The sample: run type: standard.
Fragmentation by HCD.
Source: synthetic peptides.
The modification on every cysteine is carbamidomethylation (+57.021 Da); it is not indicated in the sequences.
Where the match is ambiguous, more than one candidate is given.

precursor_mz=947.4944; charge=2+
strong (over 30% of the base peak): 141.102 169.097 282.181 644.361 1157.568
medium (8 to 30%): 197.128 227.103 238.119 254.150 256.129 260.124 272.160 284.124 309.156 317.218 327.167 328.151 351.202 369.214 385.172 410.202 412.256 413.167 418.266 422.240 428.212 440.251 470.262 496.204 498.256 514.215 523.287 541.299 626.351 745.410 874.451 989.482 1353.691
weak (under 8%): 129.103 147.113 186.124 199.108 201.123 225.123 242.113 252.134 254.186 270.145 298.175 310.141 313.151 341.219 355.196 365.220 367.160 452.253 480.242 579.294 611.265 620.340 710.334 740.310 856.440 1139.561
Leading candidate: PALSATPVPADETPETGLK
ID confidence: 0.99
Mods: none | Calculated mass: 1892.9731 Da | Precursor error: +0.6 ppm | Intensity explained: 83% | Neutral mass: 1892.974 Da | Order taken from the database: P1-A2, P7-V8, P9-A10, P14-E15, G17-L18
Peaks accounted for: y1-H2O (129.103) | a2 (141.102) | y1 (147.113) | b2 (169.097) | int PV (197.128) | int TP (199.108) | int LS (201.123) | int PE (227.103) | int SAT-H2O (242.113) | int ATP-H2O (252.134) | int ALS-H2O (254.150) | a3 (254.186) | int SAT (260.124) | int ATP (270.145) | int ALS (272.160) | b3 (282.181) | int PAD (284.124) | int TPV (298.175) | int ETP-H2O (310.141) | y3 (317.218) | int ETP (328.151) | a4 (341.219) | b4-H2O (351.202) | int PVPA (365.220) | b4 (369.214) | int PETG (385.172) | a5 (412.256) | int PADE (413.167) | y4 (418.266) | b5-H2O (422.240) | b5 (440.251) | int PVPAD (480.242) | int PETGL (498.256) | int PADET (514.215) | b6-H2O (523.287) | b6 (541.299) | y11++ (579.294) | int PADETP (611.265) | b7-H2O (620.340) | y6-H2O (626.351) | y6 (644.361) | y7 (745.410) | y8-H2O (856.440) | y8 (874.451) | y9 (989.482) | y11-H2O (1139.561) | y11 (1157.568) | y13 (1353.691)